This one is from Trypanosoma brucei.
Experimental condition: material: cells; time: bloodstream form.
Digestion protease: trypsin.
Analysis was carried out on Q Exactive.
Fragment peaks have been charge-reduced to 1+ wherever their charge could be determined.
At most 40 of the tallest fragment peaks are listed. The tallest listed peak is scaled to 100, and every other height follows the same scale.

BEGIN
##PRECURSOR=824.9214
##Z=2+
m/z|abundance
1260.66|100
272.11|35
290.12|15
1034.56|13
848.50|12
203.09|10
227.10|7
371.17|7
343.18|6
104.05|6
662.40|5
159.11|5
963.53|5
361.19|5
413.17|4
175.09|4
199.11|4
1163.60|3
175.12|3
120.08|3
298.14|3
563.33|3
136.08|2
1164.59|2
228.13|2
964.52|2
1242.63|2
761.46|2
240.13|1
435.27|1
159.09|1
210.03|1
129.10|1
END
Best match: MASVPEADSVVQFLR, 99%
Calculated mass: 1647.8290 Da
Precursor mass error: -0.5 ppm
Bond coverage: 12 of 14
Species: Trypanosoma brucei
Neutral mass: 1647.828 Da
Peak identities: imm(M) 104.05, imm(F) 120.08, a2+ 175.09, y1+ 175.12, int PE-CO 199.11, b2+ 203.09, int PE 227.10, int VQ 228.13, b3-H2O+ 272.11, b3+ 290.12, int PEA 298.14, b4-H2O+ 371.17, int PEAD 413.17, y3+ 435.27, y4+ 563.33, y5+ 662.40, y6+ 761.46, y7+ 848.50, y8+ 963.53, y9+ 1034.56, y10+ 1163.60, y11+ 1260.66